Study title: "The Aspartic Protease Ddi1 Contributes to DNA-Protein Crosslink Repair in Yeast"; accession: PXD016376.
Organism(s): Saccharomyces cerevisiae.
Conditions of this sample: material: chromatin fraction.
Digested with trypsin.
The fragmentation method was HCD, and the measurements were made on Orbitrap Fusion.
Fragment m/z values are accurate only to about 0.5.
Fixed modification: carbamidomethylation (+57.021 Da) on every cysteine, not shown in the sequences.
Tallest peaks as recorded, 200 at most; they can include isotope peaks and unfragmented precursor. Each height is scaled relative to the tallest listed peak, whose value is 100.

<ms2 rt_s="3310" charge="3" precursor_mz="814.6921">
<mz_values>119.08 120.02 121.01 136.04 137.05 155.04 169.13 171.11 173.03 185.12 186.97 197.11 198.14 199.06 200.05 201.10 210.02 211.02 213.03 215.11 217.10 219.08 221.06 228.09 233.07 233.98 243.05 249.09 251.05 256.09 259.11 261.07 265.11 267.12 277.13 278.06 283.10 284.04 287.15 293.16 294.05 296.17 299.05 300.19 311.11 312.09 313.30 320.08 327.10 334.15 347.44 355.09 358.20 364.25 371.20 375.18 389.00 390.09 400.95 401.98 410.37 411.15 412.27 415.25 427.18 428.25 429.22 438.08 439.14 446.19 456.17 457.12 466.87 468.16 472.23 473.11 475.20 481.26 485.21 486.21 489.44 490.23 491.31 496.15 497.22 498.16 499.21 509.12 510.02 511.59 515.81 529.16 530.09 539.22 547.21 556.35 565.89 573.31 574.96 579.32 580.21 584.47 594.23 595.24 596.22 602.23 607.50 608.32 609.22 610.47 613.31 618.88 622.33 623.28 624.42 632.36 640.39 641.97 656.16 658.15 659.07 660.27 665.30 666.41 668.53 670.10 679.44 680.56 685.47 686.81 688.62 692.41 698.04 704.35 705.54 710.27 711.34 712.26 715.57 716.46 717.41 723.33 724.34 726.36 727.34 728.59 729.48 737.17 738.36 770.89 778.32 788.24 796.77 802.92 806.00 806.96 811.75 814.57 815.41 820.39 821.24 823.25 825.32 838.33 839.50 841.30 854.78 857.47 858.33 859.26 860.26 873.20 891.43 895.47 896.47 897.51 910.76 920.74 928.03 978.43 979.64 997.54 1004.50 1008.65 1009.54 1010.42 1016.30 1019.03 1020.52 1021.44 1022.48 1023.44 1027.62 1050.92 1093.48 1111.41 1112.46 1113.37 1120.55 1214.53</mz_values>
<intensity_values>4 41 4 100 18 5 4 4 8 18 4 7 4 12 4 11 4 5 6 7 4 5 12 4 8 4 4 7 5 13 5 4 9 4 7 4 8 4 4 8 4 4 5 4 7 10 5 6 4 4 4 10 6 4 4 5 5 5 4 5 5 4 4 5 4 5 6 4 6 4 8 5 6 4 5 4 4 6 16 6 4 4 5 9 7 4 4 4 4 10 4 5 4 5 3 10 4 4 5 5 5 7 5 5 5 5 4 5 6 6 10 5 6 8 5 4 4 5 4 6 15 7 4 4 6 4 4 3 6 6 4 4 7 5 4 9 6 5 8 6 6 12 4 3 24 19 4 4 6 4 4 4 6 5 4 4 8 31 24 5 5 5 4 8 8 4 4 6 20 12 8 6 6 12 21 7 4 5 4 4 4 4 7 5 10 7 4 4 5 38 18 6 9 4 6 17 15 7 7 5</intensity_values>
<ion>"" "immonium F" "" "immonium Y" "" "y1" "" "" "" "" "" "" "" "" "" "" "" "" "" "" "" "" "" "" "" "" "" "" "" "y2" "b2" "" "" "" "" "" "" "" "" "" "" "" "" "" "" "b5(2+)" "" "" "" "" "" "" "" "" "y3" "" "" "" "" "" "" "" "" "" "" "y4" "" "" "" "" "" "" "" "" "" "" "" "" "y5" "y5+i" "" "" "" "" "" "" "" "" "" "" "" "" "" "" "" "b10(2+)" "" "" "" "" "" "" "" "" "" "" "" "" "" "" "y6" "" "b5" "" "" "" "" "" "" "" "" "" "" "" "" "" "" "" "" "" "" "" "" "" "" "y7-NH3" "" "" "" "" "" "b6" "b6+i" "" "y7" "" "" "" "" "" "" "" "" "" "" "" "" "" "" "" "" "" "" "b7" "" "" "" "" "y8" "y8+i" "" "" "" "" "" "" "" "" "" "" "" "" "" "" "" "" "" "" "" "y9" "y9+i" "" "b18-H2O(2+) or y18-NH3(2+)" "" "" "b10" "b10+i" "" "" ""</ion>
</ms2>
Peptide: EELHLTDASDYFYMNQGGDTK[Label:13C(6)15N(2)]
Estimated probability: 0.99
Other candidates: nothing close
Modifications: a heavy SILAC label on K21; Molecular formula: C99[13C]6H152N24[15N]2O39S; Theoretical neutral mass: 2441.0573 Da; Error: -1.1 ppm; Matched intensity: 28%; Bond coverage: 14 of 20; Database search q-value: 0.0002; Organism: Saccharomyces cerevisiae; Precursor neutral mass: 2441.054 Da